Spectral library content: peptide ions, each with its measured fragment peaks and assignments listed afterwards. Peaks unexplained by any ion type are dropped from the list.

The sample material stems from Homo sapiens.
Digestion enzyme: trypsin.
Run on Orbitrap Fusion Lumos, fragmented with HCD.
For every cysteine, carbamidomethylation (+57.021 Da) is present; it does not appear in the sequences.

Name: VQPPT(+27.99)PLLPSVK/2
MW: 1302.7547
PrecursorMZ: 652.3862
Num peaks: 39
129.102 65 y1-H2O
130.086 52 y1-NH3
147.113 101 y1
167.118 11 PP-CO internal
183.150 13 PL-CO internal
185.092 13 PS internal
195.113 27 PP internal
199.107 25 PT(+27.99)-CO internal
200.139 21 a2
209.093 21 PT(+27.99)-H2O internal
211.108 148 b2-NH3
211.145 20 PL internal
226.119 11 QP internal
227.103 56 PT(+27.99) internal
228.135 240 b2
246.182 39 y2
266.151 13 PSV-H2O internal
284.161 14 PSV internal
324.156 78 PPT(+27.99) internal
324.230 17 PLL internal
377.248 91 y7^2+
412.257 21 y4-H2O
430.267 266 y4
437.240 41 PT(+27.99)PL internal
481.291 43 y9-H2O^2+
490.296 81 y9^2+
529.817 32 y10-H2O^2+
534.294 75 PPT(+27.99)PL internal
538.823 999 y10^2+
543.352 41 y5
550.323 19 PT(+27.99)PLL internal
593.845 11 y11-H2O^2+
647.378 259 PPT(+27.99)PLL internal
656.436 15 y6
753.489 210 y7
864.520 100 y8-H2O
882.529 15 y8
979.583 224 y9
1076.635 514 y10
Assignment confidence: fairly high, 90%